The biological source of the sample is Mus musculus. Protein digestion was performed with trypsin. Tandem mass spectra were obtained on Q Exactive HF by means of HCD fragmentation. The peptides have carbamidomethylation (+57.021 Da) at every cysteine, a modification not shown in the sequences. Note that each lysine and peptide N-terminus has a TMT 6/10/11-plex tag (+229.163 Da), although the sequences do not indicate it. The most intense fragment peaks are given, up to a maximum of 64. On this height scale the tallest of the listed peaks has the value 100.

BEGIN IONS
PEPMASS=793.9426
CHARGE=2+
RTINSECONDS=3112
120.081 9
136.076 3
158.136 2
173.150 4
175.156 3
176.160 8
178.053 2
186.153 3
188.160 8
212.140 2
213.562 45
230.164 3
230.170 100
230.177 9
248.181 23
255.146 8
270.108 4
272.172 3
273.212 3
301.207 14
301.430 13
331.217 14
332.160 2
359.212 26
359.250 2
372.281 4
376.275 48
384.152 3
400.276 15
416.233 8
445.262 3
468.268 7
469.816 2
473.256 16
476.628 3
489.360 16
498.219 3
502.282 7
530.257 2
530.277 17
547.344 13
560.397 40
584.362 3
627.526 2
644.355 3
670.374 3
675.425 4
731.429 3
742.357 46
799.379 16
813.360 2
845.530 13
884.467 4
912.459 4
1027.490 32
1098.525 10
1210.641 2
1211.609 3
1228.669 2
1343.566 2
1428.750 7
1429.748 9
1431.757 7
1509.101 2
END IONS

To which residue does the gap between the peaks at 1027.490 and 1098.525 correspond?
They sit 71.035 apart, and that matches alanine (A) (residue mass 71.037).

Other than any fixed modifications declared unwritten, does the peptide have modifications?
None.

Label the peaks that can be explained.
* 376.275 = y1 +K
* 489.360 = y2 +L
* 560.397 = y3 +A
* 675.425 = y4 +D
* 845.530 = y6 +GL
* 1228.669 = y11
* 359.212 = b1 +E
* 416.233 = b2 +G
* 473.256 = b3 +G
* 530.277 = b4 +G
* 742.357 = b6 +PD
* 799.379 = b7 +G
* 912.459 = b8 +L
* 1027.490 = b9 +D
* 1098.525 = b10 +A
* 1211.609 = b11 +L
* 359.250 = y1-NH3
* 331.217 = a1
* 445.262 = a3
* 502.282 = a4
* 884.467 = a8
* 270.108 = internal-GPD
* 498.219 = internal-PDGLD
* 230.170 = cleaved tag

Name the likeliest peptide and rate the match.
EGGGPDGLDALK
P(correct): 99%

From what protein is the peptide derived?
PiggyBac transposable element-derived protein 5 (Pgbd5, D3YZI9), residues 304 to 315.

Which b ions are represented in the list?
b1, b2, b3, b4, b6, b7, b8, b9, b10 and b11.

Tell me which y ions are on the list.
y1, y2, y3, y4, y6 and y11.